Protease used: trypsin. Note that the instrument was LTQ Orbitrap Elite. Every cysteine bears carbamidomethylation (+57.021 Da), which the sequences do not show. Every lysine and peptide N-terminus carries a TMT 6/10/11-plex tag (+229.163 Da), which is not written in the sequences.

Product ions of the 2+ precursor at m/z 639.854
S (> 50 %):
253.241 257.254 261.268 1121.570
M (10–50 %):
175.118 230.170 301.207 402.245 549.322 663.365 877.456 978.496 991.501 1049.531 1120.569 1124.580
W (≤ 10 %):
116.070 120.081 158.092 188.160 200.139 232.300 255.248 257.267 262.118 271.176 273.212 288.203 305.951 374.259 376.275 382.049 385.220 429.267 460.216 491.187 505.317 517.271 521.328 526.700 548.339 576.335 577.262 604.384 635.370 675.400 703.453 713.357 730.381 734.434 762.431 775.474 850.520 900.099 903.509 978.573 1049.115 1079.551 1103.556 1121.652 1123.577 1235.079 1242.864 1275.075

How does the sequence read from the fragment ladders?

Neutral precursor mass: 1277.693 Da, from m/z 639.854 at charge 2+.

Reading the y ions from the C-terminus, with water plus a proton (19.018) as the start:
y1 175.118: +156.100 = R
y2 288.203: +113.085 = L/I
y3 402.245: +114.042 = N
y4 517.271: +115.026 = D
y6 730.381: +213.110 = a gap, perhaps G + R, or N + V
y8 978.496: +248.115 = a gap, perhaps F + T
Final y -> MH+: 300.20 = A with the terminal +229.16

Take a proton (1.007) as the start and read the b series from the N-terminus:
b1 301.207: +300.200 = A with the terminal +229.16
b3 549.322: +248.115 = a gap, perhaps F + T
b4 663.365: +114.043 = N
b5 762.431: +99.066 = V
b6 877.456: +115.025 = D
b7 991.501: +114.045 = N
Between the last b ion and the whole peptide (MH+ - H2O): 269.19 = a gap, perhaps L/I + R

Result: A{248.115}NVDNLR, incomplete where a mass is shown. L stands for leucine or isoleucine, which have the same mass.

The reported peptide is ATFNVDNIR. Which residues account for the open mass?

248.115: TF, 248.116 by calculation
Total: 1277.693 Da calculated, 1277.693 Da from the precursor.

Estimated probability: 0.99
Peak annotations: 175.118: y1, 288.203: y2, 402.245: y3, 517.271: y4, 730.381: y6, 978.496: y8, 301.207: b1, 549.322: b3, 663.365: b4, 762.431: b5, 877.456: b6, 991.501: b7, 158.092: y1-NH3, 271.176: y2-NH3, 385.220: y3-NH3, 713.357: y6-NH3, 273.212: a1, 374.259: a2, 521.328: a3, 635.370: a4, 734.434: a5, 120.081: immonium F, 230.170: cleaved tag
Probable second peptide in the scan: AQFVVEK/2 at m/z 639.89, with 376.275: y1, 429.267: b2, 505.317: y2, 576.335: b3, 604.384: y3, 675.400: b4, 703.453: y4, 850.520: y5, 903.509: b6, 978.573: y6